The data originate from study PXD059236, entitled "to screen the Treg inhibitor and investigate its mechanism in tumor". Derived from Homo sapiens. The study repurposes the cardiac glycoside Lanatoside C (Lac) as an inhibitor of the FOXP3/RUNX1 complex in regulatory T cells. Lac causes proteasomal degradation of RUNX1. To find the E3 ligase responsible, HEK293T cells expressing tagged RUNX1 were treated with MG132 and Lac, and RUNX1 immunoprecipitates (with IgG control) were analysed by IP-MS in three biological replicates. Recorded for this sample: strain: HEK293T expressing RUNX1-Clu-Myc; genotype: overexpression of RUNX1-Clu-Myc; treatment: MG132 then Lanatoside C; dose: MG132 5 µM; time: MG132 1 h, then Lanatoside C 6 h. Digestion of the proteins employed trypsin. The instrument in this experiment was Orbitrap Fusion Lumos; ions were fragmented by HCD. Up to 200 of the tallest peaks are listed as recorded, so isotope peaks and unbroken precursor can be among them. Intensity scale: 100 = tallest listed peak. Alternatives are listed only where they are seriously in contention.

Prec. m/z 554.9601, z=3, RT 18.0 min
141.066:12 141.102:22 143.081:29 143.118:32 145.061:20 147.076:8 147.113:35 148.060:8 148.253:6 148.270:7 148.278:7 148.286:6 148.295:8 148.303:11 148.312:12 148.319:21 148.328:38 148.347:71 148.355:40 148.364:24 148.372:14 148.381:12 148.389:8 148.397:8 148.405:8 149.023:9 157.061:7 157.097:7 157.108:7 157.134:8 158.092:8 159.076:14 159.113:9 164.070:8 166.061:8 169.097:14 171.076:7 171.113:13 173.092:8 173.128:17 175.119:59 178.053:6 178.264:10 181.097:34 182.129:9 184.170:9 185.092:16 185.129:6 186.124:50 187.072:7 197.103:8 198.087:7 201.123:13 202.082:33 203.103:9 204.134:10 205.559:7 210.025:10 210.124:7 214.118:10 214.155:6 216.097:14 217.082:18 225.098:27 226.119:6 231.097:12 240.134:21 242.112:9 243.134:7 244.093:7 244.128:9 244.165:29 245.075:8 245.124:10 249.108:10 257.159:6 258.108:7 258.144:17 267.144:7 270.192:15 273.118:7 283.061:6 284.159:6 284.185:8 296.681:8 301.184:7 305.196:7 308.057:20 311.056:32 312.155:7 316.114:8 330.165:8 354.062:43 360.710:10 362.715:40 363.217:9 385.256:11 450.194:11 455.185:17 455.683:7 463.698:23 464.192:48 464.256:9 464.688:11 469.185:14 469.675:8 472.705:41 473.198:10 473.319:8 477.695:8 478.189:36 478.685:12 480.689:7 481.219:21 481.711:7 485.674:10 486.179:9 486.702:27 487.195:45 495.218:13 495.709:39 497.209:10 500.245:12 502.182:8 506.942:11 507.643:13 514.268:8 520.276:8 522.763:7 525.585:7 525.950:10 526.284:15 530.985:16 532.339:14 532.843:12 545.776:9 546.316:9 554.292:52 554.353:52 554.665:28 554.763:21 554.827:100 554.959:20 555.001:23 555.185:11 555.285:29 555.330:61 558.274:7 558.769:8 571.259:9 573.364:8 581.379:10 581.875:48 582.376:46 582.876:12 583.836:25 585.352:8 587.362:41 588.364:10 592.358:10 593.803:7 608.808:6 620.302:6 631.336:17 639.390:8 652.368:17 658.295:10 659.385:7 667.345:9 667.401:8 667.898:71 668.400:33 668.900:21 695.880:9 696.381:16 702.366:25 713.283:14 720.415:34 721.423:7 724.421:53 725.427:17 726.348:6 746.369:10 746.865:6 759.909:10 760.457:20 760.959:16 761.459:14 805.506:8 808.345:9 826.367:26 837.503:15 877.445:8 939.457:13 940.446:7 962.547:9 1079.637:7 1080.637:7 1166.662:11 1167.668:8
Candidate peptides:
  SGGASHSELIHNLRK[+57.0215], probability 75%
  other, probability 25%
Fragment assignments: 145.061 b2, 186.124 y1-H2O, 202.082 b3, 204.134 y1, 245.124 a4, 249.108 b6 2+, 273.118 b4, 362.715 y5 2+, 363.217 y5 2+ iso1, 473.319 y3, 497.209 b6, 506.942 y13 3+, 525.950 y14 3+, 526.284 y14 3+ iso1, 554.959 prec 3+, 583.836 y9 2+, 587.362 y4, 588.364 y4 iso1, 652.368 y10 2+, 695.880 y11 2+, 713.283 b8, 724.421 y5, 725.427 y5 iso1, 759.909 y13 2+, 826.367 b9, 837.503 y6, 939.457 b10, 1079.637 y8, 1080.637 y8 iso1, 1166.662 y9, 1167.668 y9 iso1